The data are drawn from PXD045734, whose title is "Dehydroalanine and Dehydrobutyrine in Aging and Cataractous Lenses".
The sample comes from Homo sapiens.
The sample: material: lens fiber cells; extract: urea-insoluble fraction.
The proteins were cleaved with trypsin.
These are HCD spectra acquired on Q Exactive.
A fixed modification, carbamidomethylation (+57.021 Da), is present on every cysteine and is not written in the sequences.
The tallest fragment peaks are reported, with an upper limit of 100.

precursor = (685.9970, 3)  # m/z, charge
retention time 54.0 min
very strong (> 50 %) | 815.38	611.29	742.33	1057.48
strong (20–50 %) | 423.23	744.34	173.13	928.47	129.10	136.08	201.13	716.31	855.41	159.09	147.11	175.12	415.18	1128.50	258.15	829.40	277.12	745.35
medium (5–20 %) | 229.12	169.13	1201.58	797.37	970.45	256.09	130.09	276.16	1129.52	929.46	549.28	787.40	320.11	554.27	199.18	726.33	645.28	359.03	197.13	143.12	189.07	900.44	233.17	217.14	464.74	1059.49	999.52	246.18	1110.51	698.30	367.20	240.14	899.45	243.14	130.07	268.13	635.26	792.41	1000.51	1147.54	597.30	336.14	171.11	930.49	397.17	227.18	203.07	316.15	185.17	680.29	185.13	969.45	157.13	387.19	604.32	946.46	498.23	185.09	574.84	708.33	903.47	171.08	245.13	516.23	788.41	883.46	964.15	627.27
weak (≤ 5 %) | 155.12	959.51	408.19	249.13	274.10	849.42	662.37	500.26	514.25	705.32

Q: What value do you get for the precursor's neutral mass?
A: 2054.969 Da = 3 × (m/z − 1.00728).

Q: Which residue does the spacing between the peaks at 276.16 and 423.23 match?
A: The observed gap, 147.07, agrees with the residue mass of phenylalanine (F), 147.07.

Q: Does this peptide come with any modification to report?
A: Reportable modification: yes; deamidation on N12.

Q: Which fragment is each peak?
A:
- y1 +K, 147.11
- y2 +E, 276.16
- y3 +F, 423.23
- y4 +M, 554.27
- y5 +G, 611.29
- y6 +M, 742.33
- y7 +L, 855.41
- y8 +N(+0.98), 970.45
- y9 +S, 1057.48
- y10 +A, 1128.50
- b2 +VP, 197.13
- b5 +STE, 514.25
- b7 +TE, 744.34
- b8 +A, 815.38
- b9 +L, 928.47
- b10 +A, 999.52
- b12 +SN(+0.98), 1201.58
- y1-H2O, 129.10
- y1-NH3, 130.09
- y2-H2O, 258.15
- y2-NH3++, 130.07
- y10-H2O, 1110.51
- b4-H2O, 367.20
- b7-H2O, 726.33
- b8-H2O, 797.37
- a2, 169.13
- int. AL-CO, 157.13
- int. PS, 185.09
- int. AL, 185.13
- int. MG, 189.07
- int. N(+0.98)L-CO, 201.13
- int. SN(+0.98), 203.07
- int. LM-CO, 217.14
- int. N(+0.98)L, 229.12
- int. LM, 245.13
- int. FE-CO, 249.13
- int. ASN(+0.98)-H2O, 256.09
- int. ASN(+0.98), 274.10
- int. FE, 277.12
- int. SN(+0.98)L, 316.15
- int. MGM, 320.11
- int. GMF, 336.14
- int. LASN(+0.98), 387.19
- int. PSTE, 415.18
- int. PSTET, 516.23
- int. PSTETE, 645.28

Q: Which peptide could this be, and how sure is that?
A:
* VPSTETEALASN(+0.98)LMGMFEK (confidence 98%)

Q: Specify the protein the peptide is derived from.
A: Rab GDP dissociation inhibitor alpha (GDI1, P31150), residues 119 to 137.

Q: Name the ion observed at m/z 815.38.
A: Ion: b8. m/z: 815.38. Corresponds to the first 8 residues (VPSTETEA), charge 1+.